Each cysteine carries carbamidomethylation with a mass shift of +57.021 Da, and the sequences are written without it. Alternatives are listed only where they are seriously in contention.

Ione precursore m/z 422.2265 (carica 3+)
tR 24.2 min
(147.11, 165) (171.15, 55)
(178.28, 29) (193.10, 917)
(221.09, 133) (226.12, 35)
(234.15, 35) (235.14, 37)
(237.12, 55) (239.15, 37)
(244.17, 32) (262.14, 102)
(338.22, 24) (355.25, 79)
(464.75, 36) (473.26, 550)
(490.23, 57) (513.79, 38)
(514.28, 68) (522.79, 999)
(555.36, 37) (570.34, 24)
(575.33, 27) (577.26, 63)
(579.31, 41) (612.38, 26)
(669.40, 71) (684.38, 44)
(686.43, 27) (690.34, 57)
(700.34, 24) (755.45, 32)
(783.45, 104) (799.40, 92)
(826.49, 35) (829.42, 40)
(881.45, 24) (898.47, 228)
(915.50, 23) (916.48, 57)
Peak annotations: 147.11 = y(1)+, 262.14 = y(2)+, 490.23 = y(5)+, 577.26 = y(6)+, 690.34 = y(7)+, 473.26 = y(9)++, 522.79 = y(10)++, 221.09 = b(2)+, 575.33 = b(5)+, 829.42 = y(8)-NH3+, 464.75 = y(9)-NH3++, 513.79 = y(10)-H2O++, 514.28 = y(10)-NH3++, 193.10 = a(2)+, 355.25 = VVR internal
Leading candidate: GYVVRISGGNDK
Reliability: 99%
Theoretical neutral mass: 1263.6571 Da
Explained intensity: 73%
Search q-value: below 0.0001

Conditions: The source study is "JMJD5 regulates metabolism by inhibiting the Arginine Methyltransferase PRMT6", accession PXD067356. Organisms in this study: Homo sapiens and Mus musculus. The protein sample was treated with trypsin for digestion. Data were collected with HCD fragmentation on Orbitrap Fusion Lumos.